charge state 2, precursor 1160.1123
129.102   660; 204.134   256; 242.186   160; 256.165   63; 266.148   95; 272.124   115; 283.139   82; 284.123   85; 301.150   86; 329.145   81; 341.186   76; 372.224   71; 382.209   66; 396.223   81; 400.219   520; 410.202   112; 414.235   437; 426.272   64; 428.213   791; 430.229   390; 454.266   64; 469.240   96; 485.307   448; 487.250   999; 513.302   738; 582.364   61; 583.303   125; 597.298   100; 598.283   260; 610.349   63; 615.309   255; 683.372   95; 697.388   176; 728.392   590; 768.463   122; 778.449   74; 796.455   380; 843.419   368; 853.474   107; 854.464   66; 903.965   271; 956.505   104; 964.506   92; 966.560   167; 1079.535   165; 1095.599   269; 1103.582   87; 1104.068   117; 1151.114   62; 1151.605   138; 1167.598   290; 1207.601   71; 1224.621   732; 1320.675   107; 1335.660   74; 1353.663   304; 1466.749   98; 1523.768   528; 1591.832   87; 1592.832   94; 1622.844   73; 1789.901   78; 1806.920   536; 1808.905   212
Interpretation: IKGDVPSVGLEGPNIDLQGPEGK, very high
Modified residues: none
Error: -0.8 ppm
Intensity explained: 84%
Neutral mass: 2318.210 Da
Order taken from the database: I1-K2, G3-D4, P13-N14, P20-E21, G22-K23
Peak assignments:
129.102   660 y1-H2O; 204.134   256 y2; 242.186   160 b2; 256.165   63 ?; 266.148   95 ?; 272.124   115 int GDV; 283.139   82 int QGP; 284.123   85 int EGP; 301.150   86 int KGD; 329.145   81 ?; 341.186   76 ?; 372.224   71 ?; 382.209   66 int GPNI; 396.223   81 b4-H2O; 400.219   520 int KGDV; 410.202   112 ?; 414.235   437 b4; 426.272   64 ?; 428.213   791 ?; 430.229   390 y4; 454.266   64 int PSVGL; 469.240   96 y5-H2O; 485.307   448 a5; 487.250   999 y5; 513.302   738 b5; 582.364   61 a6; 583.303   125 int PSVGLE; 597.298   100 y6-H2O; 598.283   260 y6-NH3; 610.349   63 b6; 615.309   255 y6; 683.372   95 ?; 697.388   176 b7; 728.392   590 y7; 768.463   122 a8; 778.449   74 b8-H2O; 796.455   380 b8; 843.419   368 y8; 853.474   107 b9; 854.464   66 ?; 903.965   271 y18^2; 956.505   104 y9; 964.506   92 ?; 966.560   167 b10; 1079.535   165 ?; 1095.599   269 b11; 1103.582   87 ?; 1104.068   117 ?; 1151.114   62 p-H2O^2; 1151.605   138 p-NH3^2; 1167.598   290 y11; 1207.601   71 y12-NH3; 1224.621   732 y12; 1320.675   107 ?; 1335.660   74 y13-H2O; 1353.663   304 y13; 1466.749   98 y14; 1523.768   528 y15; 1591.832   87 b16; 1592.832   94 b16 iso1; 1622.844   73 y16; 1789.901   78 y18-NH3; 1806.920   536 y18; 1808.905   212 ?

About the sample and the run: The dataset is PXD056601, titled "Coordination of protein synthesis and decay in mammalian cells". Sample: Mus musculus. Digestion of the proteins employed trypsin. Acquisition details: instrument Orbitrap Exploris 480, fragmentation HCD.